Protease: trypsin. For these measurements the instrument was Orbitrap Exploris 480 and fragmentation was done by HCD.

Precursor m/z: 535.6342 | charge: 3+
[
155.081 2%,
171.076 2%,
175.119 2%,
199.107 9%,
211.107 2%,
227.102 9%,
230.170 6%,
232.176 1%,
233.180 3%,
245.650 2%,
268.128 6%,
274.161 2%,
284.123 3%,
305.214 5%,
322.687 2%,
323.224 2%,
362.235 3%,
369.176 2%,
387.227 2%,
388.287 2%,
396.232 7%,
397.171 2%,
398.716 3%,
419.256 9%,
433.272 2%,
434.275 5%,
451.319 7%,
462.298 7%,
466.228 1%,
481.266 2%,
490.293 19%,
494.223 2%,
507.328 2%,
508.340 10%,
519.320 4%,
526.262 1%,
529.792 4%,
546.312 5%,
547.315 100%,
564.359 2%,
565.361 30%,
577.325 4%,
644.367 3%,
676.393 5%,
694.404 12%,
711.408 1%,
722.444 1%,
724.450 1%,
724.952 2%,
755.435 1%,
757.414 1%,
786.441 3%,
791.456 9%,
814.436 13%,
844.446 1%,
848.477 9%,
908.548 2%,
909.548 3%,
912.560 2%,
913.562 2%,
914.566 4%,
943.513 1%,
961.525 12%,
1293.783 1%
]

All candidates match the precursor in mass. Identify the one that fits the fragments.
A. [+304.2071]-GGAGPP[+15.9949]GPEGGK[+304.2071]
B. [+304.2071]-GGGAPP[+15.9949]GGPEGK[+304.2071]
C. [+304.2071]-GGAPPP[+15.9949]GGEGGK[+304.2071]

Chosen: A ([+304.2071]-GGAGPP[+15.9949]GPEGGK[+304.2071]). Matched fragment ions of the b and y series: 17 for A, 14 for B and 7 for C.

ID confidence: fairly high
Peak identities:
internal-GP	155.081
internal-P[+15.9949]G	171.076
internal-PE-CO	199.107
internal-PP[+15.9949]	211.107
internal-PE	227.102
internal-GPP[+15.9949]	268.128
internal-GPE	284.123
whole tag	305.214
b1	362.235
y5-H2O 2+	387.227
y5 2+	396.232
internal-P[+15.9949]GPE	397.171
b2	419.256
y1	451.319
a3	462.298
y7 2+	481.266
b3	490.293
internal-PP[+15.9949]GPE	494.223
y2	508.340
a4	519.320
y8 2+	529.792
b4	547.315
y3	565.361
b5	644.367
y4-H2O	676.393
y4	694.404
b6	757.414
a7	786.441
y5	791.456
b7	814.436
y6	848.477
y7-H2O	943.513
y7	961.525